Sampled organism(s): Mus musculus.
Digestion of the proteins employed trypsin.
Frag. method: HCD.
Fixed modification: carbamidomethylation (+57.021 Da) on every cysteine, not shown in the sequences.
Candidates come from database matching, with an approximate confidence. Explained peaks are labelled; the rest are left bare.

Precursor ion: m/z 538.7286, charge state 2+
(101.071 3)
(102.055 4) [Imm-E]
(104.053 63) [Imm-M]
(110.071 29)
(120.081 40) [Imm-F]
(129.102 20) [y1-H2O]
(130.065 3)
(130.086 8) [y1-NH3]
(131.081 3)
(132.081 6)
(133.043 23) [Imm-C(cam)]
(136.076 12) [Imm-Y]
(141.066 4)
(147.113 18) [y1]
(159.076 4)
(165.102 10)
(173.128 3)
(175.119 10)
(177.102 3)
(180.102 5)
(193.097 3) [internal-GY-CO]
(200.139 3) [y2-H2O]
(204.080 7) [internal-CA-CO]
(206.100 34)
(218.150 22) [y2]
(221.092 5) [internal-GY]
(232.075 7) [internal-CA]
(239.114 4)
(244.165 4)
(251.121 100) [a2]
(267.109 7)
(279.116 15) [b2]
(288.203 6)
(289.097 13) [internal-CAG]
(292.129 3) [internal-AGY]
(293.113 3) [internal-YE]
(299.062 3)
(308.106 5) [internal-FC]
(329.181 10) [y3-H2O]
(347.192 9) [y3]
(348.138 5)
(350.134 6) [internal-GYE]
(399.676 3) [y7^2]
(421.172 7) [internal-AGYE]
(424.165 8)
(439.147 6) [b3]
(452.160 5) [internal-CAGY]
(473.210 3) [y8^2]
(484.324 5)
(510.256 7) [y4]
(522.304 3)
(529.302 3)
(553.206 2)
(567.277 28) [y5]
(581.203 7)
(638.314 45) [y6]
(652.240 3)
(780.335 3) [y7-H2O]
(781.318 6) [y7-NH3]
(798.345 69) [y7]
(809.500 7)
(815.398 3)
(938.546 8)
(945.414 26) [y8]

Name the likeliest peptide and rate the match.
MFCAGYEAK (very strong)